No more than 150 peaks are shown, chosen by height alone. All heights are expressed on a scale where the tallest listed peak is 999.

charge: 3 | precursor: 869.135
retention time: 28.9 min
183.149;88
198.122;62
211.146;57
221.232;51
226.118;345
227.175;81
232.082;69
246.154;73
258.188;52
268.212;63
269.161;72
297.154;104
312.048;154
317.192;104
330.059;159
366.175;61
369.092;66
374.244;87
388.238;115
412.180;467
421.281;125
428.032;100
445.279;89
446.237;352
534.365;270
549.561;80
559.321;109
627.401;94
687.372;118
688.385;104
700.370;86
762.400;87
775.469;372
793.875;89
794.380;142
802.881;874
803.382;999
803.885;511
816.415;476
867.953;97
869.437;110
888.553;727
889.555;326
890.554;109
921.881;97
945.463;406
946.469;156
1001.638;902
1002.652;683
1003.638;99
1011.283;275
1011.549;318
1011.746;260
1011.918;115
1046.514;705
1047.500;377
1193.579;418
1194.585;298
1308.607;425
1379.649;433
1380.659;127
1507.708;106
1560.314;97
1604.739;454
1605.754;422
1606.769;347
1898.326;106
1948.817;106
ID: LPKEPPILLPGAADFTEEQIEAAR
Estimated probability: 0.99
Alternative assignments: none found
Modifications: none; Chemical formula: C118H189N29O37; Intensity explained: 74%; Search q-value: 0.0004; From protein: Probable GTP-binding protein EngB (engB, B8H1E7); Location: 7-30; Protein's organism: Caulobacter vibrioides; Measured neutral mass: 2604.383 Da; Order not shown by the fragments: L1-P2, K3-I7, G11-A12, A23-R24
Identified fragments: 183.149 = a_2, 211.146 = b_2, 226.118 = internal PGA, 227.175 = internal IL, 246.154 = y_2, 297.154 = internal PGAA, 317.192 = y_3, 388.238 = b_7++, 412.180 = internal PGAAD, 421.281 = internal PPIL, 446.237 = y_4, 534.365 = internal PPILL, 559.321 = y_5, 687.372 = y_6, 775.469 = b_7, 793.875 = y_15-H2O++, 794.380 = y_15-NH3++, 802.881 = y_15++, 803.382 = y_15++ isotope, 803.885 = y_15++ 2nd isotope, 816.415 = y_7, 888.553 = b_8, 889.555 = b_8 isotope, 890.554 = b_8 2nd isotope, 945.463 = y_8, 946.469 = y_8 isotope, 1001.638 = b_9, 1046.514 = y_9, 1193.579 = y_10, 1194.585 = y_10 isotope, 1308.607 = y_11, 1379.649 = y_12, 1380.659 = y_12 isotope, 1507.708 = y_14, 1604.739 = y_15, 1605.754 = y_15 isotope, 1606.769 = y_15 2nd isotope

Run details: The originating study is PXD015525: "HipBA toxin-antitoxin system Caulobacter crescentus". Sample source (organism): Caulobacter vibrioides NA1000. Recorded for this sample: strain: NA1000; material: cells; genotype: wild type; time: exponential phase; medium: PYE; extract: SCX fraction, IMAC phosphopeptide enrichment. Proteins were subjected to digestion with trypsin. Acquisition details: instrument Q Exactive, fragmentation HCD.